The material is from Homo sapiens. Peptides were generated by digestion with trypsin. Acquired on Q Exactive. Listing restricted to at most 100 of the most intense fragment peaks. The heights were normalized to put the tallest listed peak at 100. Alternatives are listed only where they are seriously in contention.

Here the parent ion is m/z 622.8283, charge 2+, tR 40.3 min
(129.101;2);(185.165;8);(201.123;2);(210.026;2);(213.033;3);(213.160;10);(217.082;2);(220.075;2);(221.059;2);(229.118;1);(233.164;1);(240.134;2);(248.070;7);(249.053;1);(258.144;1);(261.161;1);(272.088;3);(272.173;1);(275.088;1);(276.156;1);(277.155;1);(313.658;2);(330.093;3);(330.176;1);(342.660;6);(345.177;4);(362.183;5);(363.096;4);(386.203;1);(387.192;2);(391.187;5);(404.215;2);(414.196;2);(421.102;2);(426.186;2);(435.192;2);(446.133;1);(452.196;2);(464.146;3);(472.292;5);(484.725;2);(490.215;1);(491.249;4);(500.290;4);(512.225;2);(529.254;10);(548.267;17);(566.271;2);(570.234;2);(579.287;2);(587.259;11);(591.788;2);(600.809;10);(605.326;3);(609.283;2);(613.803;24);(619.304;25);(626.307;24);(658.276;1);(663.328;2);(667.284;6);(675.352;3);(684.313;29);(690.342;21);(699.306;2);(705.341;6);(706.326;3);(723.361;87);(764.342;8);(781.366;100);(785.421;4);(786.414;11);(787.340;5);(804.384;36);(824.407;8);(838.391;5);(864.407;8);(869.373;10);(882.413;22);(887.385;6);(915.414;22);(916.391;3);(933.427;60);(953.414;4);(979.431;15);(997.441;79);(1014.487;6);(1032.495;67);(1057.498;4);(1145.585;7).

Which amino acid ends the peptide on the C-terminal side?
Lysine (K).

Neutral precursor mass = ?
With 1.00728 as the proton mass, (m/z − 1.00728) × 2 = 1243.642 Da.

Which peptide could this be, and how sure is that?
{"VLVQ[+0.9840]NAAGSQEK": 0.99}

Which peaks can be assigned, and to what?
{"y1-H2O": 129.101, "a2": 185.165, "b2": 213.160, "y2-H2O": 258.144, "y2": 276.156, "y3-H2O": 386.203, "y3-NH3": 387.192, "y3": 404.215, "VQ[+0.9840]NA internal": 414.196, "y4": 491.249, "y5": 548.267, "y6": 619.304, "y7": 690.342, "y8": 804.384, "b9-NH3": 824.407, "y9-H2O": 915.414, "y9": 933.427, "y10-H2O": 1014.487, "y10": 1032.495, "y11": 1145.585}

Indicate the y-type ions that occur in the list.
y2, y3, y4, y5, y6, y7, y8, y9, y10 and y11.

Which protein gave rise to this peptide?
Talin-1 (TLN1, Q9Y490), residues 2032 to 2043.